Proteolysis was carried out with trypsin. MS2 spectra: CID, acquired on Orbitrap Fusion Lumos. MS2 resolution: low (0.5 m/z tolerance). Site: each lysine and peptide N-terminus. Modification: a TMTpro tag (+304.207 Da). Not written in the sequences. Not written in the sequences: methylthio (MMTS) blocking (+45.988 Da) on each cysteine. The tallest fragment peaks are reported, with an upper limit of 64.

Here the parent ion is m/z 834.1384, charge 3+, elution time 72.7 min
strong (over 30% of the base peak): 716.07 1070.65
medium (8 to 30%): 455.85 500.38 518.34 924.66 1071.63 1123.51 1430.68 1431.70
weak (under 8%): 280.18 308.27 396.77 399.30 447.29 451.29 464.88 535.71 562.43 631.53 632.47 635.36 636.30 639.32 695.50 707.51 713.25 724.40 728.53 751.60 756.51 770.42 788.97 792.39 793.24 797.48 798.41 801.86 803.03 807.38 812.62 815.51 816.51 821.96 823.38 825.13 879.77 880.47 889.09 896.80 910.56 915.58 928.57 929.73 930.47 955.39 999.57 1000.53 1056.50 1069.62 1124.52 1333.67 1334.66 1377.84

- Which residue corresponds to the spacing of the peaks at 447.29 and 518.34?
  Spacing 71.05 -> alanine (A), residue mass 71.04.

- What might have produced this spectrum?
  AAAPLSIAAPPLPAYPPAHSQR
Posterior probability: 0.99

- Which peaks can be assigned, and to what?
  - y7, 792.39
- y7^2, 396.77
- y10, 1123.51
- y12, 1333.67
- y13, 1430.68
- y13^2, 716.07
- y14^2, 751.60
- b2, 447.29
- b3, 518.34
- b5, 728.53
- b6, 815.51
- b7, 928.57
- b8, 999.57
- b9, 1070.65
- b12, 1377.84
- b6-H2O, 797.48
- b7-H2O^2, 455.85
- b3-H2O or b8^2, 500.38
- y7 iso1, 793.24
- b6-H2O iso1, 798.41
- b8 iso1, 1000.53
- b9 iso1, 1071.63
- y10 iso1, 1124.52
- y12 iso1, 1334.66
- y13 iso1, 1431.70